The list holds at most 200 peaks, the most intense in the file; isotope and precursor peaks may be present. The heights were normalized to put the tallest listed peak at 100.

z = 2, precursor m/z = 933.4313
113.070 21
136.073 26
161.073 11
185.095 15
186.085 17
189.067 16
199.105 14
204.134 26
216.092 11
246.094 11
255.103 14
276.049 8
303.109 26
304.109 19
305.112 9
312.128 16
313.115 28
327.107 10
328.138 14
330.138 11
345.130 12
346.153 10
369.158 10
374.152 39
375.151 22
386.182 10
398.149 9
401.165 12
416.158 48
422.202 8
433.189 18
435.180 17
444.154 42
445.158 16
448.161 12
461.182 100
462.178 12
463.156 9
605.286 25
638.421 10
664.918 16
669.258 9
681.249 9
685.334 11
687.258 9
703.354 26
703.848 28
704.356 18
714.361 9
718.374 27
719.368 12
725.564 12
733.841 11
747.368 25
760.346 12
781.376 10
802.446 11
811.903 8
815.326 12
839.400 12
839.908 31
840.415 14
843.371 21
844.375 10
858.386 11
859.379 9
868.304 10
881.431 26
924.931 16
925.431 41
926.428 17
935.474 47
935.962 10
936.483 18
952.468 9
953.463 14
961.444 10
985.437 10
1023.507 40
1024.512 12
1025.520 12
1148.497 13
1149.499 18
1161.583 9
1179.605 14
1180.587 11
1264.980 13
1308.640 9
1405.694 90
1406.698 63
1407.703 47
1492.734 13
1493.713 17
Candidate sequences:
1. GMNASPEGVAAYLSENAGK (99%)
Modified residues: none
Calculated monoisotopic mass: 1864.8625 Da
Precursor mass error: -7.8 ppm
Intensity explained: 50%
Bond coverage: 12 of 18
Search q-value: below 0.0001
From protein: Thioredoxin peroxidase (tsaA, Q88NW9)
Location: 181-199
Taxon: Pseudomonas putida
Annotation:
y2: 204.134
y6: 605.286
y7: 718.374
y8: 881.431
y9: 952.468
y10: 1023.507
y12: 1179.605
y13: 1308.640
y14: 1405.694
y14(2+): 703.354
y15: 1492.734
y17(2+): 839.400
b2: 189.067
b3: 303.109
b4: 374.152
b5: 461.182
b9: 843.371
b11: 985.437
b12: 1148.497
y12-18: 1161.583
b5-17: 444.154
b7-18: 669.258
a2: 161.073
a4: 346.153
a5: 433.189
prec-17(2+): 924.931
NA internal: 186.085
immonium Y: 136.073
b5-17 13C: 445.158
b9 13C: 844.375
y10 13C: 1024.512
y10 13C2: 1025.520
b12 13C: 1149.499
y14 13C: 1406.698
y14 13C2: 1407.703

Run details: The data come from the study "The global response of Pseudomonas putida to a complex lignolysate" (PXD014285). The biological source of the sample is Pseudomonas putida KT2440. Cell pellet proteins extracted, quantified by BioRad DC assay, reduced, alkylated, trypsin digested; 20 ug peptides analysed on Agilent 1290 UHPLC coupled to 6550 iFunnel Q-TOF. Recorded for this sample: strain: KT2440; material: cell pellet; time: 10 hours. The proteins were cleaved with trypsin. Run on 6550 iFunnel Q-TOF LC/MS.